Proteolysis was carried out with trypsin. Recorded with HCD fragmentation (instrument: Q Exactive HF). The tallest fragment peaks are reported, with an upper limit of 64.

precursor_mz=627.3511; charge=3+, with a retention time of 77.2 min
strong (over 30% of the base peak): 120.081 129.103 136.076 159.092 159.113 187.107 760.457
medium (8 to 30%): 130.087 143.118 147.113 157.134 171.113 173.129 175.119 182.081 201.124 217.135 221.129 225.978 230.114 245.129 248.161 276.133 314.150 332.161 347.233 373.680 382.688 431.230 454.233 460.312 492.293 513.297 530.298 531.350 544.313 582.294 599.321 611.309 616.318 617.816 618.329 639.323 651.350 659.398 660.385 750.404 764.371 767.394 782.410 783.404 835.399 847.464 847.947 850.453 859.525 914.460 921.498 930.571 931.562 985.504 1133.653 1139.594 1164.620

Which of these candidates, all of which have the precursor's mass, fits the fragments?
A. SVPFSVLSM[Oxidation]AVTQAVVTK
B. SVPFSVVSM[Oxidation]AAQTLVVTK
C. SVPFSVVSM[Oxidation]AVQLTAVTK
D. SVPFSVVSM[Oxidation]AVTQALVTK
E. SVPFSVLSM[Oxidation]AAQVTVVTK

D - SVPFSVVSM[Oxidation]AVTQALVTK. Compare the matched b and y ions: 6 for A, 9 for B, 10 for C, 12 for D and 6 for E.

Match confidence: 90%
Peak labels: 120.081 imm F, 129.103 y1-H2O, 130.087 y1-NH3, 143.118 internal-AV-CO, 147.113 y1, 159.113 a2, 171.113 internal-AV, 173.129 internal-VT-CO, 187.107 b2, 201.124 internal-VT, 217.135 internal-PF-CO, 230.114 internal-TQ, 245.129 internal-PF, 248.161 y2, 314.150 internal-PFS-H2O, 332.161 internal-PFS, 347.233 y3, 431.230 b4, 460.312 y4, 530.298 y10-H2O(2+), 531.350 y5, 599.321 b6-H2O, 760.457 y7, 847.464 y16(2+), 859.525 y8, 930.571 y9, 1164.620 y11